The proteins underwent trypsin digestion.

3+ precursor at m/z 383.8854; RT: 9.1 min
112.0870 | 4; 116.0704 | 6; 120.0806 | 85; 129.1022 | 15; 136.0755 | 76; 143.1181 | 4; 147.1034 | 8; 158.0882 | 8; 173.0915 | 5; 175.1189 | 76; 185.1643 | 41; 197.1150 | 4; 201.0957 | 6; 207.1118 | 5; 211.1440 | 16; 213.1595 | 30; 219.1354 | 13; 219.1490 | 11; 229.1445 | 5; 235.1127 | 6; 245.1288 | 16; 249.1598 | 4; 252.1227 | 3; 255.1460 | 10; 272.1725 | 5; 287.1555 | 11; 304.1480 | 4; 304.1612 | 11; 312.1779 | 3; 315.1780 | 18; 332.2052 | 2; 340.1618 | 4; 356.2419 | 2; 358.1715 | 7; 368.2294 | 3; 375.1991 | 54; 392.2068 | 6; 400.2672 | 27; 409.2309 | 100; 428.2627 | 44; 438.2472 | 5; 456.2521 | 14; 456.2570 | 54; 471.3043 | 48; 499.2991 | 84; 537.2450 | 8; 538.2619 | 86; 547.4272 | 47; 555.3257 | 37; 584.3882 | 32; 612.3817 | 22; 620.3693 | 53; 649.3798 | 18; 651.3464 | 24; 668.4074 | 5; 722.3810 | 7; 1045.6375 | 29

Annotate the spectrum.
y1 +R at 175.1189, y2 +E at 304.1612, y3 +A at 375.1991, y4 +Y at 538.2619, y5 +L at 651.3464, y6 +A at 722.3810, b3 +RGT at 315.1780, b4 +I at 428.2627, b5 +A at 499.2991, b6 +L at 612.3817, y3-NH3 at 358.1715, y7-H2O 2+ at 409.2309, a4 at 400.2672, a5 at 471.3043, a6 at 584.3882, immonium R-NH3 at 112.0870, immonium Y at 136.0755

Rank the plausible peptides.
RGTIALYAER
ID confidence: near certain, 99%

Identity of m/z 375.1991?
m/z 375.1991 is due to y3, that is, the last 3 residues (AER), charge 1+.

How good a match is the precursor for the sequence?
Theoretical m/z = 383.8840, thus error = +3.6 ppm.